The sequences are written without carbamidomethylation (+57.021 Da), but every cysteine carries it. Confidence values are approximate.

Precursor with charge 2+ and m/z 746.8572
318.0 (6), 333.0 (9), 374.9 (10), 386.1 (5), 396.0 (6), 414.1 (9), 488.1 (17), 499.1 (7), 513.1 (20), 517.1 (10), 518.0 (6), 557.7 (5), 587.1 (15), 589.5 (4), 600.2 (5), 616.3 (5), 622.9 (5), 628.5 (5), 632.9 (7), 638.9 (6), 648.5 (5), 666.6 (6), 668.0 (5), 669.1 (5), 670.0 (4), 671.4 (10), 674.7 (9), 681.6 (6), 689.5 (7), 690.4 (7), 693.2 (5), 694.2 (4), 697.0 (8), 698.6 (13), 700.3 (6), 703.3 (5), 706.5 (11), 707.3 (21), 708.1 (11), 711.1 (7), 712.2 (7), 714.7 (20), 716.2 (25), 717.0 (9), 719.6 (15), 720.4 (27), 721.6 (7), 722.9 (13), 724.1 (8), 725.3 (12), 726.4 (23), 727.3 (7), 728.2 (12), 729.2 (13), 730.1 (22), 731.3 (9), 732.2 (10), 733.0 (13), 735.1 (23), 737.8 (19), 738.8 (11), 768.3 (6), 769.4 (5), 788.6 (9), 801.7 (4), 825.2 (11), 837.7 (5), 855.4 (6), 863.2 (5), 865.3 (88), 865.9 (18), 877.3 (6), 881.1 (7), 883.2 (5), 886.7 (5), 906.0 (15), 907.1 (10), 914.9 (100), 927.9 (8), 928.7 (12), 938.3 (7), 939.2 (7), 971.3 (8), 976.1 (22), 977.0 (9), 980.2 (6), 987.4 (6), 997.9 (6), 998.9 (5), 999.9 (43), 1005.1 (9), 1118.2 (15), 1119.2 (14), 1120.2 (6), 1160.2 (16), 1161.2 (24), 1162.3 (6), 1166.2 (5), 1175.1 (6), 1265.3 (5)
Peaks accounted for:
mz,ion
318.0,y4
374.9,y5 +G
488.1,y6 +L
587.1,y7 +V
716.2,y8 +E
976.1,y10 +PY
1160.2,y12 +PS
333.0,b3 +GFQ
517.1,b5 +PS
906.0,b8 +PYE
1005.1,b9 +V
1118.2,b10 +L
499.1,b5-H2O
737.8,precursor-H2O^2
717.0,y8 M+1
907.1,b8 M+1
977.0,y10 M+1
Proposed peptide: GFQPSPYEVLGGGAN
Confidence: about even, 40%
Not ruled out: none in contention
Measured neutral mass: 1491.700 Da

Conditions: The sample was digested using trypsin. Fragmentation technique: CID. Fragment m/z values are accurate only to about 0.5.